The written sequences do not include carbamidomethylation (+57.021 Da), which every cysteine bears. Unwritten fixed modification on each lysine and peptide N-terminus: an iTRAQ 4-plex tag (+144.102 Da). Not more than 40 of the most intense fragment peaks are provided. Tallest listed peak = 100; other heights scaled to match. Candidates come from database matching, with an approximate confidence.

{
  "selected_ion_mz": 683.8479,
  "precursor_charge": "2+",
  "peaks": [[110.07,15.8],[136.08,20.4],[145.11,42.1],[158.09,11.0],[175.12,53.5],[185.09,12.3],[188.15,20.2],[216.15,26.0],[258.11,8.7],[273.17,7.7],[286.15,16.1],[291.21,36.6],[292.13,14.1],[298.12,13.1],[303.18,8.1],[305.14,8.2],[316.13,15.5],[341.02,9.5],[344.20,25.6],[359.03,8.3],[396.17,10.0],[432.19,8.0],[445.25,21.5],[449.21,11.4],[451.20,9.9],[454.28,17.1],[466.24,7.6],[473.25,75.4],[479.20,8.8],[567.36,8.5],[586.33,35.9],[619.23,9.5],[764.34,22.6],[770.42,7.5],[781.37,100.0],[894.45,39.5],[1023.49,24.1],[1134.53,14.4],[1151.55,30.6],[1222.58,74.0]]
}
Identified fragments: 136.08 (immonium Y), 145.11 (tag ion), 158.09 (y1-NH3), 175.12 (y1), 185.09 (int. PS), 188.15 (a1), 216.15 (b1), 258.11 (int. QE), 286.15 (y2-NH3), 292.13 (int. YQ), 298.12 (int. PSM-H2O), 303.18 (y2), 316.13 (int. PSM), 344.20 (b2), 445.25 (a3), 449.21 (y3-NH3), 466.24 (y3), 473.25 (b3), 479.20 (int. PSMY), 586.33 (b4), 764.34 (y6-NH3), 770.42 (b6), 781.37 (y6), 894.45 (y7), 1023.49 (y8), 1134.53 (y9-NH3), 1151.55 (y9)
First choice: AQELPSMYQR
Posterior probability: 0.99
Precursor error: -1.5 ppm; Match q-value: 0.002; Protein: Prohibitin-2 (Phb2, O35129); Location: 114-123; Observed mass: 1365.681 Da

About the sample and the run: The sample was sourced from Mus musculus. Experimental condition: material: sperm; itraq mix: Cmtm4 knockout and wild type. Digestion of the proteins employed trypsin. Tandem mass spectra were obtained on Q Exactive.